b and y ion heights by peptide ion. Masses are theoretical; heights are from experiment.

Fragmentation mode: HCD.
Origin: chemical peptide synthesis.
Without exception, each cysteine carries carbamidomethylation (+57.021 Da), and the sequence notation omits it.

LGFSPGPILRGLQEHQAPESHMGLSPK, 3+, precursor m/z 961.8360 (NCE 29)
1082.530 → 100 [y10] / 1240.147 → 96 [y23 2+] / 244.166 → 73 [y2] / 1153.567 → 69 [y11] / 856.435 → 64 [y8] / 901.489 → 46 [b17 2+] / 865.970 → 43 [b16 2+] / 331.198 → 35 [y3]
1320.671 → 29 [b25 2+] / 1192.102 → 26 [b22 2+] / 1191.621 → 25 [y22 2+] / 147.113 → 25 [y1] / 1163.110 → 23 [y21 2+] / 1465.816 → 22 [b14] / 632.344 → 21 [y6] / 709.846 → 21 [y13 2+]
501.303 → 18 [y5] / 1281.626 → 18 [y12] / 1220.613 → 17 [b23 2+] / 801.941 → 17 [b15 2+] / 318.181 → 16 [b3] / 171.113 → 16 [b2] / 405.213 → 15 [b4] / 923.449 → 14 [y17 2+]
1001.500 → 13 [y18 2+] / 641.316 → 11 [y12 2+] / 769.403 → 11 [y7]

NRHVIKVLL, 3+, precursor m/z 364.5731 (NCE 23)
132.102 → 100 [y1] / 408.210 → 96 [b3] / 480.809 → 76 [b8 2+] / 424.267 → 75 [b7 2+] / 585.433 → 44 [y5] / 620.363 → 40 [b5] / 374.732 → 33 [b6 2+] / 204.609 → 30 [b3 2+]
507.279 → 24 [b4] / 472.349 → 23 [y4] / 245.186 → 18 [y2] / 254.143 → 13 [b4 2+] / 342.755 → 13 [y6 2+] / 271.151 → 9 [b2] / 748.458 → 7 [b6] / 310.685 → 6 [b5 2+]

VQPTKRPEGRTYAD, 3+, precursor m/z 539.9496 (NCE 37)
695.857 → 100 [y12 2+] / 228.134 → 10 [b2] / 647.331 → 9 [y11 2+] / 908.411 → 6 [y8] / 596.807 → 4 [y10 2+] / 682.315 → 3 [y6] / 759.887 → 2 [y13 2+] / 532.760 → 1 [y9 2+]
134.045 → 1 [y1] / 205.082 → 1 [y2] / 811.358 → 1 [y7] / 454.709 → 1 [y8 2+] / 368.145 → 1 [y3]